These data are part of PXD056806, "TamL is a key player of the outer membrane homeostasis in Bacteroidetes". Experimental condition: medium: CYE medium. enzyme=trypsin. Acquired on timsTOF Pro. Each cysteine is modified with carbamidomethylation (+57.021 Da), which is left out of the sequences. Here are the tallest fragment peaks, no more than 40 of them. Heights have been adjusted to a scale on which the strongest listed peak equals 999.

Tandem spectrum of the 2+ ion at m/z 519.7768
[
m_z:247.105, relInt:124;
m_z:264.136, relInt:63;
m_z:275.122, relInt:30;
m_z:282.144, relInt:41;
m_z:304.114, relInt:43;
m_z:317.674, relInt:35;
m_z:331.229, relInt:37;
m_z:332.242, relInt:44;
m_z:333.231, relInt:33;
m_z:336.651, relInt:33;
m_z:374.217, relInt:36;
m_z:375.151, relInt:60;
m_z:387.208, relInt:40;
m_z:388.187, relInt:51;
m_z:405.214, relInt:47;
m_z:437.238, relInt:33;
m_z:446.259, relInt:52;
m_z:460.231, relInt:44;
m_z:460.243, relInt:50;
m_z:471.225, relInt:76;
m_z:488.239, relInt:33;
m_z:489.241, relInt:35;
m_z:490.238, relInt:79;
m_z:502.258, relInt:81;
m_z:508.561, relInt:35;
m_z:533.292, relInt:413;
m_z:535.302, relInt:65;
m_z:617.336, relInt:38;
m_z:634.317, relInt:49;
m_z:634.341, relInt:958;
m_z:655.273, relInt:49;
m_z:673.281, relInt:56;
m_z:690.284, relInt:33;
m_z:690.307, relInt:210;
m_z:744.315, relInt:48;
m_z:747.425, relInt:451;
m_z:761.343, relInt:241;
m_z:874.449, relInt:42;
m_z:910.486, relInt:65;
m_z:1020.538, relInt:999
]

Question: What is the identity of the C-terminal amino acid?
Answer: K (lysine).

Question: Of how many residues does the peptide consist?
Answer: Residue count: 9.

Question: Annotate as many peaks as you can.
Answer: 331.229: y3 +ALK, 446.259: y4 +D, 533.292: y5 +S, 634.341: y6 +T, 317.674: y6(2+), 747.425: y7 +L, 374.217: y7(2+), 910.486: y8 +Y, 405.214: b3 +QYL, 387.208: b3-H2O, 388.187: b3-NH3, 489.241: b4-NH3, 690.307: b6-H2O, 761.343: b7-H2O, 264.136: a2, 304.114: internal TSD, 375.151: internal TSDA

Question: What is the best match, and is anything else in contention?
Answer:
1. QYLTSDALK (99%)

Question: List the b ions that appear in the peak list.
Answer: b3.

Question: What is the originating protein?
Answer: Glutamine synthetase type III (BKM63_12630, A0A1J7BRR6), residues 42 to 50 (shared; other genes: 1).